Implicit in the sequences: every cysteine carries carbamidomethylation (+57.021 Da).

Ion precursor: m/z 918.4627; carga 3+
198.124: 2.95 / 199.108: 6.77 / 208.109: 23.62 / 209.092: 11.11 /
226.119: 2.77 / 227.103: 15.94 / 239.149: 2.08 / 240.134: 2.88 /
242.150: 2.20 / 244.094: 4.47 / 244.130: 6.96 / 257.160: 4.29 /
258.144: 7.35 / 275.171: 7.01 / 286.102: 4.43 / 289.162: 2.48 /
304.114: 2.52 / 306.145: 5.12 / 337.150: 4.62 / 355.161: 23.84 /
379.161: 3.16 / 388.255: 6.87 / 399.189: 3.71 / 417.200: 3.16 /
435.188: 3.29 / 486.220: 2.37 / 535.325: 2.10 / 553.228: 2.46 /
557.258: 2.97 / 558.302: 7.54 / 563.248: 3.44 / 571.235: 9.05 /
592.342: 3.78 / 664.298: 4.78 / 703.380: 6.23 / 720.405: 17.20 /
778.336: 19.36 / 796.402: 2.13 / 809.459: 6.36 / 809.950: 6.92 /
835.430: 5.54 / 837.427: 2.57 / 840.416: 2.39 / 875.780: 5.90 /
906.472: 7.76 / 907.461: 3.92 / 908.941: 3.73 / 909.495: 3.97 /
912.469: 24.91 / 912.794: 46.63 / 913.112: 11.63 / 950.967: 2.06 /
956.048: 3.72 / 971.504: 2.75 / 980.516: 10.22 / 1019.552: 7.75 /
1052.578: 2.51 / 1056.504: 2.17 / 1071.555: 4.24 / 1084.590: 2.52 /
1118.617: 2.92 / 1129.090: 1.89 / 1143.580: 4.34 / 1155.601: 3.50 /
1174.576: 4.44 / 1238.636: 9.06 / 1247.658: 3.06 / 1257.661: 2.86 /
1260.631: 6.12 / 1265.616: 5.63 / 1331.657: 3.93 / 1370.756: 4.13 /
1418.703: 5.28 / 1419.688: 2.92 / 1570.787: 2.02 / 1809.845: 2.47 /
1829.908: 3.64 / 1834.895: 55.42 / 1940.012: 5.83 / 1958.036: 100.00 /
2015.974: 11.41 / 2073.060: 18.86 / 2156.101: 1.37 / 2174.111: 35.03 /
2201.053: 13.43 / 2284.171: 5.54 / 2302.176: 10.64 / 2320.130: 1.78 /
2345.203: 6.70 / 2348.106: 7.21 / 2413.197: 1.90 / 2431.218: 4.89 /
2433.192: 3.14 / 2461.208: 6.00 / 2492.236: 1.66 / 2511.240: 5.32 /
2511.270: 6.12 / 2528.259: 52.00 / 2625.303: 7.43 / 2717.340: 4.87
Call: QPPEQTDPNETRIEVIADQGFLQK [99%]
Chemical formula: C119H189N33O42; Calculated mass: 2752.3668 Da; Error: -0.2 ppm; Backbone bonds with an ion: 18 of 23; Precursor neutral mass: 2752.366 Da; Residues the ladder does not order: P8-E10, T11-I13, Q23-K24
Identified fragments: a2 = 198.124; PE-CO internal = 199.108; b2-H2O = 208.109; b2-NH3 = 209.092; b2 = 226.119; PE internal = 227.103; LQ internal = 242.150; NE internal = 244.094; y2-H2O = 257.160; y2-NH3 = 258.144; y2 = 275.171; b3-NH3 = 306.145; PEQ-H2O internal = 337.150; PEQ internal = 355.161; y3 = 388.255; b4-NH3 = 435.188; y4 = 535.325; b5-NH3 = 563.248; PEQTD internal = 571.235; y5 = 592.342; b6-NH3 = 664.298; y6-NH3 = 703.380; y6 = 720.405; b7-H2O = 778.336; y14 2+ = 809.459; y7 = 835.430; y23 3+ = 875.780; y8 = 906.472; precursor-H2O 3+ = 912.469; precursor-NH3 3+ = 912.794; b17-H2O 2+ = 950.967; y9 = 1019.552; y10 = 1118.617; b21-H2O 2+ = 1174.576; y11 = 1247.658; b16-H2O = 1829.908; y17-H2O = 1940.012; y17 = 1958.036; b18-H2O = 2015.974; y18 = 2073.060; y19-H2O = 2156.101; y19 = 2174.111; b20-H2O = 2201.053; y20-H2O = 2284.171; y20 = 2302.176; b21-H2O = 2348.106; y21-H2O = 2413.197; y21 = 2431.218; b22-H2O = 2461.208; y22-NH3 = 2511.240; y22 = 2528.259; y23 = 2625.303

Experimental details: The specimen is from Verticillium dahliae JR2. Experimental condition: strain: JR2; material: mycelium; medium: simulated xylem medium; time: 2 days; extract: GFP pull-down eluate. Enzymatic digestion was performed using trypsin. The instrument was Q Exactive HF. Charge deconvolution was applied to those fragments whose charge was readable.